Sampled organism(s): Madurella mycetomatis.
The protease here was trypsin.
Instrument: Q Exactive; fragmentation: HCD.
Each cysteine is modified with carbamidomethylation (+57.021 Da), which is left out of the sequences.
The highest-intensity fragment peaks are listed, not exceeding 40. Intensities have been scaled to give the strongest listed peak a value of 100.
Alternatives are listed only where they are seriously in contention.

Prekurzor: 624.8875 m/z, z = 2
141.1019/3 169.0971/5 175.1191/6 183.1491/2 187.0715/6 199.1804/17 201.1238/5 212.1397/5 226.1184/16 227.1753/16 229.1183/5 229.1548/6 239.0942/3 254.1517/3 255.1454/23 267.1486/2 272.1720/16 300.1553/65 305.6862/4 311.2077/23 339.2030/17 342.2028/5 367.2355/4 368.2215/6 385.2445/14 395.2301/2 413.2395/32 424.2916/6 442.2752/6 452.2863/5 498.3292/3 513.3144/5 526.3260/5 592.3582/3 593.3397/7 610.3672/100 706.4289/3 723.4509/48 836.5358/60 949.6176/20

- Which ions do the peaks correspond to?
  y6 at 610.3672 | b3 at 300.1553 | y8 at 836.5358 | y7 at 723.4509 | b4 at 413.2395 | y2-NH3 at 255.1454 | y9 at 949.6176 | int IPAG at 339.2030 | int II-CO at 199.1804 | y2 at 272.1720 | int PAG at 226.1184 | int II at 227.1753 | a4 at 385.2445 | y6-NH3 at 593.3397 | b2 at 187.0715 | y4 at 442.2752 | y1 at 175.1191 | b5 at 526.3260 | int PA at 169.0971 | y5 at 513.3144 | int DII at 342.2028 | int DI at 229.1183 | int DI-CO at 201.1238 | y6^2 at 305.6862 | a5 at 498.3292 | y7-NH3 at 706.4289 | int PA-CO at 141.1019 | b4-H2O at 395.2301

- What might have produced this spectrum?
  ADIIIIPAGIPR
Assignment confidence: firm

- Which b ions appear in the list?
  b2, b3, b4 and b5.

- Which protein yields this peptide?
  Malate dehydrogenase (MMYC01_208762, A0A175VPT8), residues 71 to 82.

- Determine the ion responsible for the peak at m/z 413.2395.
  What appears at m/z 413.2395 is b4, namely the first 4 residues (ADII), charge 1+.